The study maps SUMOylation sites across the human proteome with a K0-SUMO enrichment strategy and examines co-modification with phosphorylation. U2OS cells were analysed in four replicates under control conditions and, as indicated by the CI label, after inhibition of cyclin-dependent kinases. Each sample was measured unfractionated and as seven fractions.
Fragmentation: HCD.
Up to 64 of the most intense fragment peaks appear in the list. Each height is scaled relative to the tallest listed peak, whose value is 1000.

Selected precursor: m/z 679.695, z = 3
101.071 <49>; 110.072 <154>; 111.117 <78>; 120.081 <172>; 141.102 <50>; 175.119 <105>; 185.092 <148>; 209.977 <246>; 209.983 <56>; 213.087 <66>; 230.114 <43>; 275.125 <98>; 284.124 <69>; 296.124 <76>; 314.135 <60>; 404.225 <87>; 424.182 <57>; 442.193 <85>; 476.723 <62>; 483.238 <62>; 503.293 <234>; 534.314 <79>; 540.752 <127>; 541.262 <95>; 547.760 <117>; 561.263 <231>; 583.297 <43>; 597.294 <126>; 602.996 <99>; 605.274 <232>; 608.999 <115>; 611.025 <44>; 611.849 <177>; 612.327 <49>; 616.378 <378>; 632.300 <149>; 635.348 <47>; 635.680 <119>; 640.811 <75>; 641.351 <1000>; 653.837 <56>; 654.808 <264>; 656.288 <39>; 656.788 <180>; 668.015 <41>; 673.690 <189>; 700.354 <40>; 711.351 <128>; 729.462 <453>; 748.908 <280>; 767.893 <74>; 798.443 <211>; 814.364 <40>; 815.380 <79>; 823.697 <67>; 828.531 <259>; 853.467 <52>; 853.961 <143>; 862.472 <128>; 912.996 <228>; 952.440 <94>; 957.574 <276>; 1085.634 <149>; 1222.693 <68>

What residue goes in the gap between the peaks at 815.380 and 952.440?
The two peaks differ by 137.060; this matches histidine (H), residue mass 137.059.

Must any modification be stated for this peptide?
No reportable modification.

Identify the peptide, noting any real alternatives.
DPTQVHHHQEVILVQTR (confidence 0.99)

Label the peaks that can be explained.
175.119	y1
404.225	y3
503.293	y4
616.378	y5
729.462	y6
828.531	y7
957.574	y8
1085.634	y9
1222.693	y10
611.849	y10(2+)
748.908	y12(2+)
798.443	y13(2+)
862.472	y14(2+)
912.996	y15(2+)
608.999	y15(3+)
641.351	y16(3+)
213.087	b2
314.135	b3
442.193	b4
541.262	b5
815.380	b7
952.440	b8
476.723	b8(2+)
540.752	b9(2+)
605.274	b10(2+)
654.808	b11(2+)
711.351	b12(2+)
767.893	b13(2+)
534.314	y9-H2O(2+)
853.467	y14-H2O(2+)
853.961	y14-NH3(2+)
296.124	b3-H2O
424.182	b4-H2O
185.092	a2
673.690	precursor-H2O(3+)
230.114	internal TQ
275.125	internal HH
700.354	internal PTQVHH
101.071	imm(Q)
110.072	imm(H)